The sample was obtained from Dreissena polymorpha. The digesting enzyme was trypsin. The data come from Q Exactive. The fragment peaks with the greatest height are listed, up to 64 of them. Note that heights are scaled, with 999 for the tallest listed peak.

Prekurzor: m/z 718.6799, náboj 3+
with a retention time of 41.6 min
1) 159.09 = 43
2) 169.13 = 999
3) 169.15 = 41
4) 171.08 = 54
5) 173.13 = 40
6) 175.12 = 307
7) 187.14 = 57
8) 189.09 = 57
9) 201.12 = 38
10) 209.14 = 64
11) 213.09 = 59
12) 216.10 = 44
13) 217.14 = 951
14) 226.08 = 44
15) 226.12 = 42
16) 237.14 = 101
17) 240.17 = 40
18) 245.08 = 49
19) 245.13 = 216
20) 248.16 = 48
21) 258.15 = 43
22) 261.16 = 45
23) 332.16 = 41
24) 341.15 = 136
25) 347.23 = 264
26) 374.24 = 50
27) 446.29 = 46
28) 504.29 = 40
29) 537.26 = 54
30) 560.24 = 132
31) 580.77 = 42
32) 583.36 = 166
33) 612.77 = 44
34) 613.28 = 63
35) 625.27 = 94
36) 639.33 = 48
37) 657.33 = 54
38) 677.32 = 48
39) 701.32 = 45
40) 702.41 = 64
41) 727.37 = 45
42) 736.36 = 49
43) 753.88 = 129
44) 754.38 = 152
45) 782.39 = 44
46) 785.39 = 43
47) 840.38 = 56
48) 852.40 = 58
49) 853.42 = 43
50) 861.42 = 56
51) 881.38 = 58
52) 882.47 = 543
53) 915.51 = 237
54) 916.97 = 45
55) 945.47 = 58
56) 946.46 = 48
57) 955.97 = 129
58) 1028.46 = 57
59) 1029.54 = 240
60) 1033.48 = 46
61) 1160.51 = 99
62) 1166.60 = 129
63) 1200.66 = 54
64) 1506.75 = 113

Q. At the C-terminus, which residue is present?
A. The residue is lysine (K).

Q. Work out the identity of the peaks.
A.
171.08	internal-ST-H2O
173.13	internal-SI-CO
189.09	internal-ST
201.12	internal-SI
209.14	internal-HV-CO
213.09	internal-PD
216.10	internal-TGG
217.14	a2
237.14	internal-HV
245.13	b2
332.16	b3
341.15	internal-PDQ
347.23	y3
446.29	y4
583.36	y5
639.33	y11-NH3++
753.88	y13++
754.38	y13++ M+1
852.40	y16-H2O++
861.42	y16++
882.47	y8
946.46	y18-H2O++
1029.54	y9
1166.60	y10
1506.75	y13

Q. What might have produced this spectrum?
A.
1. IMSTGGTPDQHFPSDHVSIK	almost certain, 99%

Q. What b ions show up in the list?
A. b2 and b3.